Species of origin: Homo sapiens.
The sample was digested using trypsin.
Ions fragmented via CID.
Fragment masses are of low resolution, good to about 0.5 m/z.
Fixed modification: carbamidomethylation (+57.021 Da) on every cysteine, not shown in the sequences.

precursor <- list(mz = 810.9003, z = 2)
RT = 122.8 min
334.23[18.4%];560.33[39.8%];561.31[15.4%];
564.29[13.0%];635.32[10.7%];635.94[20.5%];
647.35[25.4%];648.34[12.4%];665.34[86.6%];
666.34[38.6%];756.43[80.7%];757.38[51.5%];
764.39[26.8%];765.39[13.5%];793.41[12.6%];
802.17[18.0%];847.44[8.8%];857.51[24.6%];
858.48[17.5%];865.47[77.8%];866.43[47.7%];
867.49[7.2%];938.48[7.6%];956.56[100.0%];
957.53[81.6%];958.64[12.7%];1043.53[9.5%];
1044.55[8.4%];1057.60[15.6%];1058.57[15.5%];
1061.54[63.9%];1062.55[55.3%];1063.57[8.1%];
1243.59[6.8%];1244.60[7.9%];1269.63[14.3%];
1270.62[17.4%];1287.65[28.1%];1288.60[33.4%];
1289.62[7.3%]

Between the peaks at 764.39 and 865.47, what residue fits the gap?
Delta = 101.08; match: threonine (T) (residue mass 101.05).

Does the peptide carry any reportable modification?
None.

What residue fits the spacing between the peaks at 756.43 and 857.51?
Subtraction gives 101.08, which matches the residue mass of threonine (T) (101.05).

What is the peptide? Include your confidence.
  GYLPEPVTVTWNSGT - 99%

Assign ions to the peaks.
b3 (334.23), b5 (560.33), b5 isotope (561.31), y5 (564.29), y6-H2O (647.35), y6 (665.34), y6 isotope (666.34), b7 (756.43), b7 isotope (757.38), y7 (764.39), y7 isotope (765.39), p-H2O++ (802.17), y8-H2O (847.44), b8 (857.51), b8 isotope (858.48), y8 (865.47), y8 isotope (866.43), b9-H2O (938.48), b9 (956.56), y10-H2O (1043.53), b10 (1057.60), y10 (1061.54), b11 (1243.59), y12-H2O (1269.63), y12-NH3 (1270.62), y12 (1287.65)

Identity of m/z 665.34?
The identity of the m/z 665.34 peak is y6: the last 6 residues (TWNSGT), charge 1+.

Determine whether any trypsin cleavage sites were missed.
None.

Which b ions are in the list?
b3, b5, b7, b8, b9, b10 and b11.

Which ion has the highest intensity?
The peak at m/z 956.56 is b9: the first 9 residues (GYLPEPVTV), charge 1+.